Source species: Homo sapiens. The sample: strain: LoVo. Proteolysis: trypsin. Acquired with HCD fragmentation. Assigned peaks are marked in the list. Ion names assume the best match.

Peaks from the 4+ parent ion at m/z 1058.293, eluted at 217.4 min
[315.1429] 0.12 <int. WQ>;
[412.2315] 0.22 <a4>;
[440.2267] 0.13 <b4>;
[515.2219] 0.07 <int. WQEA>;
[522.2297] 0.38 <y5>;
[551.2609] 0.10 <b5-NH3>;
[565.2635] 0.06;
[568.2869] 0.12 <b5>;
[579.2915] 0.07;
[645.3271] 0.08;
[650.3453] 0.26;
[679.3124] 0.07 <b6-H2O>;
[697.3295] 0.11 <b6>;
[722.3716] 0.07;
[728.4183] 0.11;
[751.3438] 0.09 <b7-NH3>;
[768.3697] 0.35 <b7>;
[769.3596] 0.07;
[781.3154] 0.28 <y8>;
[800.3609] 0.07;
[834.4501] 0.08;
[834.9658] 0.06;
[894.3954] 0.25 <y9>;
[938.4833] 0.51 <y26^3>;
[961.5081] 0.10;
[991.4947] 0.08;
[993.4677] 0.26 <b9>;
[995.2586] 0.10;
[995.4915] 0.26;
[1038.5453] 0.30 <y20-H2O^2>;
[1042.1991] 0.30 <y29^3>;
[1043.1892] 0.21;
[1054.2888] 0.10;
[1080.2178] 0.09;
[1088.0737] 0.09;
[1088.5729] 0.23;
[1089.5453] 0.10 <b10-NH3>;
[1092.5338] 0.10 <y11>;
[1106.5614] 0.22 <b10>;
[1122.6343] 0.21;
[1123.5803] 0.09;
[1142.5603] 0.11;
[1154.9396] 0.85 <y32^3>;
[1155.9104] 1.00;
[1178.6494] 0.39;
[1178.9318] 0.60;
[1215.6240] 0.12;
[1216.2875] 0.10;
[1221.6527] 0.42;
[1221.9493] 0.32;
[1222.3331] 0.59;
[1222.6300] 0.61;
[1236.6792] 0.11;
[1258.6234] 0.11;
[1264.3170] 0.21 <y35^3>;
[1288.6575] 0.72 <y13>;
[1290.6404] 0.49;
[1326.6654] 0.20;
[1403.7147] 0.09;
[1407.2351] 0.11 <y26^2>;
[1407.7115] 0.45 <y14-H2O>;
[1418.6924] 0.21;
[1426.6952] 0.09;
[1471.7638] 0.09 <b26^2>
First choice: GPVWQEAPQLPVDPHRDTILNAIEQHPVVVISGDTGC[+57.0215]GK
Match probability: 90%
Could also be: n/a
Modified residues: carbamidomethylation on C37
Elemental formula: C186H293N53O58S
Calculated mass: 4229.1328 Da
Intensity explained: 45%
Backbone bonds with an ion: 12 of 38
Species: Homo sapiens
Measured neutral mass: 4229.143 Da